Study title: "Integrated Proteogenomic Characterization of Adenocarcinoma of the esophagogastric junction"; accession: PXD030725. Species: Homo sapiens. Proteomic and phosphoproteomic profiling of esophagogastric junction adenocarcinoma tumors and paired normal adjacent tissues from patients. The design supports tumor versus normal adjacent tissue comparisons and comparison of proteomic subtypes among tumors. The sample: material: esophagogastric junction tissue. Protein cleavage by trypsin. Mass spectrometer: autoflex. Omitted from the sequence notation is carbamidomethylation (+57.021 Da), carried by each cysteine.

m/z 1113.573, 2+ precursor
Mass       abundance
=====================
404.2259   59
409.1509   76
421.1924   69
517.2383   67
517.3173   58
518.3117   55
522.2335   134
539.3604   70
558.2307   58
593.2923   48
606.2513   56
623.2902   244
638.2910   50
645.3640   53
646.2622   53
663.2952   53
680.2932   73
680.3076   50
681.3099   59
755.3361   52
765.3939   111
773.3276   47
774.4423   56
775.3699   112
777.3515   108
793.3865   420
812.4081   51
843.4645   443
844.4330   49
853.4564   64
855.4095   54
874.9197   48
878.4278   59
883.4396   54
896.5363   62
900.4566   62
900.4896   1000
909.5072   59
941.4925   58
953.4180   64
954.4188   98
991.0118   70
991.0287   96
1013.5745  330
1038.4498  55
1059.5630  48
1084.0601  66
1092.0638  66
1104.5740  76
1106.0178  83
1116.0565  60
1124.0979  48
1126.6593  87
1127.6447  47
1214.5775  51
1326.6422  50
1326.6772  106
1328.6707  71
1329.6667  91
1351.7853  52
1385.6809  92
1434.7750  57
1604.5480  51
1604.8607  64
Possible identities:
  NMYLTGLCFLLGPTQLTQR | 99%
Elemental formula: C99H160N26O28S2; Theoretical neutral mass: 2225.1337 Da; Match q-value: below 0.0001; From protein: Integrin alpha-X (ITGAX, P20702); Residues: 119-137; Species: Homo sapiens; Order not fixed by the main ion series: N1-M2, P13-T14, T17-R19
Fragment ions: 404.2259 is y3 | 409.1509 is b3 | 421.1924 is LCF internal | 517.3173 is y4 | 522.2335 is b4 | 606.2513 is b5-NH3 | 623.2902 is b5 | 645.3640 is y5 | 680.3076 is b6 | 765.3939 is a7 | 775.3699 is b7-H2O | 793.3865 is b7 | 843.4645 is y7 | 844.4330 is y15-NH3++ | 900.4896 is y8 | 909.5072 is y16++ | 953.4180 is b8 | 991.0287 is y17++ | 1013.5745 is y9 | 1104.5740 is prec-H2O++ | 1126.6593 is y10 | 1326.6422 is b11